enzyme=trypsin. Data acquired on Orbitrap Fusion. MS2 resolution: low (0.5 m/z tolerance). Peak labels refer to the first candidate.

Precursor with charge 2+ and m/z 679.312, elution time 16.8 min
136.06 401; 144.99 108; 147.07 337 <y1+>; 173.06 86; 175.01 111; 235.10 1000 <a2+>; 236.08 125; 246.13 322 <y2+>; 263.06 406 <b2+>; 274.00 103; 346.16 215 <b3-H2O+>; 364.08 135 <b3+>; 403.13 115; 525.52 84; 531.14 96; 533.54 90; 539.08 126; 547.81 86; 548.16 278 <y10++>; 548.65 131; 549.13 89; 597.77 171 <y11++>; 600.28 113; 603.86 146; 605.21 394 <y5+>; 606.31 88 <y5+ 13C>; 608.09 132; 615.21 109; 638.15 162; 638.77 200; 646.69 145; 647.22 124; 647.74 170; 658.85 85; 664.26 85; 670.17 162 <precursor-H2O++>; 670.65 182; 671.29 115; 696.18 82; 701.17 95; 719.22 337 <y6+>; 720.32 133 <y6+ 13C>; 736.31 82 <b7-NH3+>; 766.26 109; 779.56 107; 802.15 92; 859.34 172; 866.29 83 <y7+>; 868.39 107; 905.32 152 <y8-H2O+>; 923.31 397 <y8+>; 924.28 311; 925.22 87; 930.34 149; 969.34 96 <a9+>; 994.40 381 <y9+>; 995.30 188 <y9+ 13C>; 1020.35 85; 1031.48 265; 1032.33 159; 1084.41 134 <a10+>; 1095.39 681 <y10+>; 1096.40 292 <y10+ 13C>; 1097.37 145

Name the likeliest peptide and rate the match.
YVTAGM(ox)NPM(ox)DVK
Match probability: 0.99

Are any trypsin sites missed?
No missed cleavages.

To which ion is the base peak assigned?
m/z: 235.10 | Ion: a2+ | Description: the first 2 residues (YV), charge 1+, minus CO

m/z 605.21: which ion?
That peak, m/z 605.21, is y5+: the last 5 residues (PMDVK), charge 1+.

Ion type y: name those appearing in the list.
y1, y2, y5, y6, y7, y8, y9, y10 and y11.